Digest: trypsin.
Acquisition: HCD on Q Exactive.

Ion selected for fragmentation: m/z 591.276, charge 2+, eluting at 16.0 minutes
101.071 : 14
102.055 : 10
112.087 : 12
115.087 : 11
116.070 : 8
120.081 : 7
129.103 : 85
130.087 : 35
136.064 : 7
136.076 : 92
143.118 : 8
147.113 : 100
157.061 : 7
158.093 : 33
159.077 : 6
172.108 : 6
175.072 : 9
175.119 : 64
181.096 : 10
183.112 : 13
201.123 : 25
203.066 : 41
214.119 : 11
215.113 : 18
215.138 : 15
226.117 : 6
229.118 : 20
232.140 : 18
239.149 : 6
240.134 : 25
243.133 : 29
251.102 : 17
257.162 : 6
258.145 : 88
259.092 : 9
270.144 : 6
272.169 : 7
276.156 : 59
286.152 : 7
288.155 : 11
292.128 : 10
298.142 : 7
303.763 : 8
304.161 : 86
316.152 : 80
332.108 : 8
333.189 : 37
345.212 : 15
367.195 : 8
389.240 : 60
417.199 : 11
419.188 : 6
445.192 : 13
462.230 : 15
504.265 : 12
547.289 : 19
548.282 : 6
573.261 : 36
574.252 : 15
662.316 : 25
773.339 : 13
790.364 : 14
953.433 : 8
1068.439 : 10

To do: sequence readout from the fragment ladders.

The precursor at m/z 591.276 with charge 2+ has a neutral mass of 1180.537 Da.

y series read C-terminus first; origin at water plus a proton (19.018):
y1 175.119: +156.101 = R
y2 304.161: +129.042 = E
y3 419.188: +115.027 = D
y4 547.289: +128.101 = K
y5 662.316: +115.027 = D
y6 790.364: +128.048 = Q
y7 953.433: +163.069 = Y
MH+ - last y ion: 228.11 = tentatively D + L/I, or E + V, or M + P, order unknown

So far the sequence reads (228.11 Da)YQDKDER, with masses in place of the unread parts.

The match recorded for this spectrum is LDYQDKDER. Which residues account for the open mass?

Gap 228.11 -> LD (228.111)
Whole peptide: calculated 1180.536 Da, measured 1180.537.

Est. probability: 0.99
Interpreted peaks:
| m/z | ion |
|---|---|
| 101.07 | Imm-Q |
| 102.06 | Imm-E |
| 112.09 | Imm-R-NH3 |
| 136.08 | Imm-Y |
| 158.09 | y1-NH3 |
| 175.12 | y1 |
| 201.12 | a2 |
| 229.12 | b2 |
| 286.15 | y2-H2O |
| 304.16 | y2 |
| 419.19 | y3 |
| 547.29 | y4 |
| 662.32 | y5 |
| 773.34 | y6-NH3 |
| 790.36 | y6 |
| 953.43 | y7 |